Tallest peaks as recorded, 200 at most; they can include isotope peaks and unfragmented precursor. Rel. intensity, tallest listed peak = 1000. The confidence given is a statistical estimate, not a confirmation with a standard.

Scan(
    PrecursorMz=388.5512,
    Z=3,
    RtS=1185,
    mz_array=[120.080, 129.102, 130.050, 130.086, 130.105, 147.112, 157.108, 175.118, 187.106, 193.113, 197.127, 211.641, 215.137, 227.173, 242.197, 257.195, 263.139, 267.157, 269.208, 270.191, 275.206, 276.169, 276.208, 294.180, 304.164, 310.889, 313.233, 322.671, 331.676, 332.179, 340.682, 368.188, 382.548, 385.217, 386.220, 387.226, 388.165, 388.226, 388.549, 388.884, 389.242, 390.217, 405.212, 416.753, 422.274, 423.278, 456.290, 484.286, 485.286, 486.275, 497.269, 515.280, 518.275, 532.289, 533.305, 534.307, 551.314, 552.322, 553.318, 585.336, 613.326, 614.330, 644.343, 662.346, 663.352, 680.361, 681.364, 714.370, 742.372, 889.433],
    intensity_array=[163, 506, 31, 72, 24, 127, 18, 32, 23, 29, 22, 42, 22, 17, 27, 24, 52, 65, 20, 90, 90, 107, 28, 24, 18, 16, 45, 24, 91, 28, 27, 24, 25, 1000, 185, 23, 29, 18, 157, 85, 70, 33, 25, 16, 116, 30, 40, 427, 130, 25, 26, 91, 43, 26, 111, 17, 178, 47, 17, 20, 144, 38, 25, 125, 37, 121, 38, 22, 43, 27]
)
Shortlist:
* RIDVEEFKK | 0.99
Mass error: -2.4 ppm | Intensity explained: 86% | Bonds covered: 7 of 8 | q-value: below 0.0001 | Taxon: Caenorhabditis elegans
Fragment ions: 147.112: y1, 275.206: y2, 422.274: y3, 211.641: y3^2, 551.314: y4, 680.361: y5, 340.682: y5^2, 390.217: y6^2, 270.191: b2, 385.217: b3, 193.113: b3^2, 484.286: b4, 613.326: b5, 742.372: b6, 889.433: b7, 129.102: y1-18, 130.086: y1-17, 257.195: y2-18, 533.305: y4-18, 267.157: y4-18^2, 662.346: y5-18, 331.676: y5-18^2, 368.188: b3-17, 242.197: a2, 456.290: a4, 585.336: a5, 714.370: a6, 382.548: prec-18^3, 388.549: prec^3, 276.169: int. FK, 405.212: int. EFK, 120.080: imm(F), 130.105: y1-18 M+1, 276.208: y2 M+1, 332.179: y5-18^2 M+1, 386.220: b3 M+1, 387.226: b3 M+2, 388.884: prec^3 M+1, 423.278: y3 M+1, 485.286: b4 M+1, 534.307: y4-18 M+1, 552.322: y4 M+1, 614.330: b5 M+1, 663.352: y5-18 M+1, 681.364: y5 M+1

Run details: The material is from Caenorhabditis elegans. Experimental condition: material: embryos; treatment: heat stress (26 °C); extract: GFP-Trap immunoprecipitation. Cleavage enzyme: trypsin. Note that the data were acquired on Orbitrap Exploris 480 with HCD fragmentation.